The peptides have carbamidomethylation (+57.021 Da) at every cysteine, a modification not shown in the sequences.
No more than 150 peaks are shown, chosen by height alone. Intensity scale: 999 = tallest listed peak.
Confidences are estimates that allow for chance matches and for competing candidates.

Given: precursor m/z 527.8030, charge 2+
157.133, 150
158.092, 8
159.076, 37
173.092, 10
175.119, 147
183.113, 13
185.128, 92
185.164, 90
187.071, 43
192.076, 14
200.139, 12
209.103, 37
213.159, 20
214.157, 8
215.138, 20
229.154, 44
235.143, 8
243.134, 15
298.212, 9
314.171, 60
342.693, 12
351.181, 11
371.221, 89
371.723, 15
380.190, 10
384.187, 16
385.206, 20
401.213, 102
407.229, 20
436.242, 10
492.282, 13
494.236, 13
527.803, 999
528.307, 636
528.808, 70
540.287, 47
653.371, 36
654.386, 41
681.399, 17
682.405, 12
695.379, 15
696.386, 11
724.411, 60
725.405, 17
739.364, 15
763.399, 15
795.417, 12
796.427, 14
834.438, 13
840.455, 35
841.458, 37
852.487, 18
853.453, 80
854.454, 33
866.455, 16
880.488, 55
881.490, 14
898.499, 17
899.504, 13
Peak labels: y1 175.119, y3 401.213, y6^2 371.221, y8^2 492.282, b2 185.128, b3 314.171, b4 385.206, b6 654.386, b8 880.488, y1-NH3 158.092, y3-NH3 384.187, y4-NH3 540.287, y5-NH3 653.371, y6-NH3 724.411, y7-NH3 853.453, a2 157.133, a8 852.487, p^2 527.803, internal LE-CO 215.138, internal LE 243.134, y6^2 iso1 371.723, p^2 iso1 528.307, p^2 iso2 528.808, y7-NH3 iso1 854.454, b8 iso1 881.490
ID: ALEALRPER
P(correct): 99%
Modifications: none | Chemical formula: C45H79N15O14 | Theoretical neutral mass: 1053.5931 Da | Error: -1.6 ppm | Intensity explained: 81% | Bonds covered: 6 of 8 | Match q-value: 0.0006 | Neutral mass: 1053.591 Da

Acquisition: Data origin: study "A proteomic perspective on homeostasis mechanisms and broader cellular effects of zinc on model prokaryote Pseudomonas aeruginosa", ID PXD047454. Biological source: Pseudomonas aeruginosa PAO1. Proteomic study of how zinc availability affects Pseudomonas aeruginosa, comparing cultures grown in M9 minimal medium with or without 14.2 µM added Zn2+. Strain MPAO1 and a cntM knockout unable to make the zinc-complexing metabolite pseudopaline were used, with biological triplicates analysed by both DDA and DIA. Conditions of this sample: material: cells; medium: M9 minimal medium; time: 16 h (mid-log phase). Digestion protease: trypsin. Acquisition instrument: Q Exactive.